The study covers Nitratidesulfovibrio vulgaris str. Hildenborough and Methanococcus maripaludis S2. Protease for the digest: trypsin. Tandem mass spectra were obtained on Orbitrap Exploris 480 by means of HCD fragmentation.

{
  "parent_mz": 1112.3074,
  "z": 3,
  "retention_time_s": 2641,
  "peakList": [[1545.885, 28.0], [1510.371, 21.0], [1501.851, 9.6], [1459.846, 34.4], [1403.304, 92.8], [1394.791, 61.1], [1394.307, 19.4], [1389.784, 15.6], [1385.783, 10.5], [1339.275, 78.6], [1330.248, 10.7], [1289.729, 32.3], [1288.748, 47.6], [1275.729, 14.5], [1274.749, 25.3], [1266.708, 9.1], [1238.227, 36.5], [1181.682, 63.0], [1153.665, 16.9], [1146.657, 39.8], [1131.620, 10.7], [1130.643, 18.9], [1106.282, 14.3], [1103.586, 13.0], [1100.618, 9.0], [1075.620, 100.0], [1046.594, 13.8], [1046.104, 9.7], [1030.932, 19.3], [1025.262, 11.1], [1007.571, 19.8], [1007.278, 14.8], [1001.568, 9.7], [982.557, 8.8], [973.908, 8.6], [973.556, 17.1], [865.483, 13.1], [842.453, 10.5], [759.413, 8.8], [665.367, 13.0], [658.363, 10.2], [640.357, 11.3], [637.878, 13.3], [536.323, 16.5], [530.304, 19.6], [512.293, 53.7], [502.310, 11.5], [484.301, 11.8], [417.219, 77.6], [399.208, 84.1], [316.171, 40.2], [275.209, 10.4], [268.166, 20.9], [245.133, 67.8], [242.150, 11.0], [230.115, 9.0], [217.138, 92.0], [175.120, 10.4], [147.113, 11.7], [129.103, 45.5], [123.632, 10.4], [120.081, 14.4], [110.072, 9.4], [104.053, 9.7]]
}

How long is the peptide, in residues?
Number of residues: 30.

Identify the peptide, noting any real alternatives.
#1 MIATIQTTLGTIKIELFADKAPITVENFKK [0.99]

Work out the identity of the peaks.
y9 1075.620
y25 2+ 1403.304
a2 217.138
b4-H2O 399.208
y24 2+ 1339.275
b4 417.219
b2 245.133
y21 2+ 1181.682
y25-NH3 2+ 1394.791
b5-H2O 512.293
y23 2+ 1288.748
y1-H2O 129.103
b3 316.171
y10 1146.657
y22 2+ 1238.227
y26 2+ 1459.846
y28 2+ 1545.885
y11 1274.749
y27 2+ 1510.371
b5 530.304
y25-H2O 2+ 1394.307
y28 3+ 1030.932
b21 2+ 1130.643
y4 536.323
y12 1389.784
immonium F 120.081
y11 2+ 637.878
y7 865.483
y5 665.367
y1 147.113
a5 502.310
b6-H2O 640.357
internal IQ 242.150
b11 1131.620
b8-H2O 842.453
y2 275.209
b6 658.363
immonium M 104.053
y18 2+ 1046.104
y27-NH3 2+ 1501.851
internal QT 230.115
b7 759.413